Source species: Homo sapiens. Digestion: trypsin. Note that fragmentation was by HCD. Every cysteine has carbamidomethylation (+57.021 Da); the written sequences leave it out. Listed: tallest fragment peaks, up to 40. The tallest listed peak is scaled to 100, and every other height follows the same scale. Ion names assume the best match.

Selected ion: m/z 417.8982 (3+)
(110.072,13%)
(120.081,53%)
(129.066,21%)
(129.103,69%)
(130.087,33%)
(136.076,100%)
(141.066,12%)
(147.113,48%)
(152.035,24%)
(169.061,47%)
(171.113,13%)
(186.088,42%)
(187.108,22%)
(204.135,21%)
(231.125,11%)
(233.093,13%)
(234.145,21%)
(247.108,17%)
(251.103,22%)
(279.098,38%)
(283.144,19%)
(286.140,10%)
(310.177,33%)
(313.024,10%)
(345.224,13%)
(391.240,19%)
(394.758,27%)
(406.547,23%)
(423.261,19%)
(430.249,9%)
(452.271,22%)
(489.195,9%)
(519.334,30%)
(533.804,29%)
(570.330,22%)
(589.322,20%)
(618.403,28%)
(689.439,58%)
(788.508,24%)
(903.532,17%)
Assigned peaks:
- y1 +K, 147.113
- y3 +MI, 391.240
- y4 +K, 519.334
- y5 +V, 618.403
- y6 +A, 689.439
- y6^2, 345.224
- y7 +V, 788.508
- y7^2, 394.758
- y8 +D, 903.532
- y8^2, 452.271
- y9^2 +Y, 533.804
- b2 +GQ, 186.088
- y1-H2O, 129.103
- y1-NH3, 130.087
- y10-NH3^2, 589.322
- b2-NH3, 169.061
- VA internal, 171.113
- YD-CO internal, 251.103
- YD internal, 279.098
- DVA internal, 286.140
- AVKM internal, 430.249
- Imm-Y, 136.076
Putative peptide: GQYDVAVKMIK [0.99]
PTMs: none
Formula: C56H94N14O16S
Error: +2.8 ppm
Bond coverage: 8 of 10
Protein match: Cytoplasmic tyrosine-protein kinase BMX (BMX, P51813)
Protein's organism: Homo sapiens
Precursor neutral mass: 1250.673 Da